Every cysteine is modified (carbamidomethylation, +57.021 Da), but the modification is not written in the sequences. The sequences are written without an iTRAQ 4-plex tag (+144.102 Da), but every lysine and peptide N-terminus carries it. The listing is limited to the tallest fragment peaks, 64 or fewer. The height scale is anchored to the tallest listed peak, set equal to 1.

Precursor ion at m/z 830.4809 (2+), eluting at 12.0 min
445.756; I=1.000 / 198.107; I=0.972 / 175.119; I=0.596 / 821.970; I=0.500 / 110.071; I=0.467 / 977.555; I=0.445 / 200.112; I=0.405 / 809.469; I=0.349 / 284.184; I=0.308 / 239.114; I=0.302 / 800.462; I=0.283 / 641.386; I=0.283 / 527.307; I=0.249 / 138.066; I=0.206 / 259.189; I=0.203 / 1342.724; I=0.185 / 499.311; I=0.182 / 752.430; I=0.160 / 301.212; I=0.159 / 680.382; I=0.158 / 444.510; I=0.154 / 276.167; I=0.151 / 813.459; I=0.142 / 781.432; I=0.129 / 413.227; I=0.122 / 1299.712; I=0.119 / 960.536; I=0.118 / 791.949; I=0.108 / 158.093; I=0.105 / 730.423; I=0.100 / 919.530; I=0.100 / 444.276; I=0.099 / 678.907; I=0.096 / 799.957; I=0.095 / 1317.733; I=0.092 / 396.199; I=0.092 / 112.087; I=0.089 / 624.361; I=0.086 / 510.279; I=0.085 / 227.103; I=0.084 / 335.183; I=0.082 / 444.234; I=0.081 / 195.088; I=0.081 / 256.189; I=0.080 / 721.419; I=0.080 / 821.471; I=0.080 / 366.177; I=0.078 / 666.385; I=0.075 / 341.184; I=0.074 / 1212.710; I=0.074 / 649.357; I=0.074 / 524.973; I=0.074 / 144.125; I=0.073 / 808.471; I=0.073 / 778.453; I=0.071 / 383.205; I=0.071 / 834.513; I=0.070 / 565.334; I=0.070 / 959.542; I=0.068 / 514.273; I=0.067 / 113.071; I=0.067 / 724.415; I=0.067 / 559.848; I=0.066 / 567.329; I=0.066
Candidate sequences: {"RPERPVGPLTHTR": "secure, 99%"}
Chemical formula: C69[13C]3H122N25[15N]O19; Monoisotopic mass: 1658.9451 Da; Cleavages seen: 9 of 12; Organism: Homo sapiens; Precursor neutral mass: 1658.947 Da; Order not fixed by the main ion series: P2-E3, P5-V6, P8-L9
What each peak is:
m/z 175.119: y1+
m/z 276.167: y2+
m/z 413.227: y3+
m/z 514.273: y4+
m/z 724.415: y6+
m/z 781.432: y7+
m/z 977.555: y9+
m/z 567.329: y10++
m/z 680.382: y12++
m/z 301.212: b1+
m/z 527.307: b3+
m/z 158.093: y1-NH3+
m/z 396.199: y3-NH3+
m/z 959.542: y9-H2O+
m/z 960.536: y9-NH3+
m/z 1342.724: y12-NH3+
m/z 510.279: b3-NH3+
m/z 666.385: b4-NH3+
m/z 919.530: b7-NH3+
m/z 565.334: b9-NH3++
m/z 499.311: a3+
m/z 821.471: prec-H2O++
m/z 821.970: prec-NH3++
m/z 383.205: int(PER)
m/z 110.071: imm H
m/z 112.087: imm R-NH3

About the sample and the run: Sample from Homo sapiens. Experimental condition: strain: HCT116; material: cells; health: colorectal cancer; itraq mix: metastatic clone (116, 117) vs non-metastatic parent clone (114, 115). Proteins were proteolysed with trypsin. Spectrometer: LTQ Orbitrap Velos.